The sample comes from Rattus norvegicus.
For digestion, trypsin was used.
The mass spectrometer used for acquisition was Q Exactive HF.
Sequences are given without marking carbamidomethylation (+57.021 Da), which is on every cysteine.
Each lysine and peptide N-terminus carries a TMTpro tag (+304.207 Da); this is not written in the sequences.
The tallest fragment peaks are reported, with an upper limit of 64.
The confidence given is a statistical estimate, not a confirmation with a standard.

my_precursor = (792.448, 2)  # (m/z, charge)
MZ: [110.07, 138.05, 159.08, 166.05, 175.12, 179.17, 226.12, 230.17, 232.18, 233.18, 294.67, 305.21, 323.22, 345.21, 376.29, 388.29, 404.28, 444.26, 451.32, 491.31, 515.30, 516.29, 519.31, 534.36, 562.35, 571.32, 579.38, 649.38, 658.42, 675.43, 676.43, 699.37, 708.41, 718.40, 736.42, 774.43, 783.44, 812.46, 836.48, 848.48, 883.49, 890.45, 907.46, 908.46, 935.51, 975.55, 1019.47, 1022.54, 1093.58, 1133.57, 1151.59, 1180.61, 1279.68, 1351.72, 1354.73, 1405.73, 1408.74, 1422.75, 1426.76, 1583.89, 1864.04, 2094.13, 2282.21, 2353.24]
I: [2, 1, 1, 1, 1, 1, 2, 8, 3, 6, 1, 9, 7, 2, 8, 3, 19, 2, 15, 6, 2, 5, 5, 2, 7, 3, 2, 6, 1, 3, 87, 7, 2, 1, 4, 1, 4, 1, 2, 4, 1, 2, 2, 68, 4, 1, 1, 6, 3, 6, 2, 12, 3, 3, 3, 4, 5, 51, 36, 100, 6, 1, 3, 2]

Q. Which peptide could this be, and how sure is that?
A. VSASSGDPQK (prob. 99%)

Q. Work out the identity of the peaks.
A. 159.08: internal SA; 226.12: internal PQ; 305.21: intact tag; 376.29: a1; 404.28: b1; 451.32: y1; 491.31: b2; 534.36: a3; 562.35: b3; 579.38: y2; 649.38: b4; 658.42: y3-H2O; 676.43: y3; 718.40: b5-H2O; 736.42: b5; 774.43: y4-NH3; 783.44: precursor-H2O(2+); 848.48: y5; 890.45: b7-H2O; 908.46: b7; 935.51: y6; 1022.54: y7; 1093.58: y8; 1133.57: b9; 1180.61: y9; 1583.89: precursor

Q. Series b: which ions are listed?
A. b1, b2, b3, b4, b5, b7 and b9.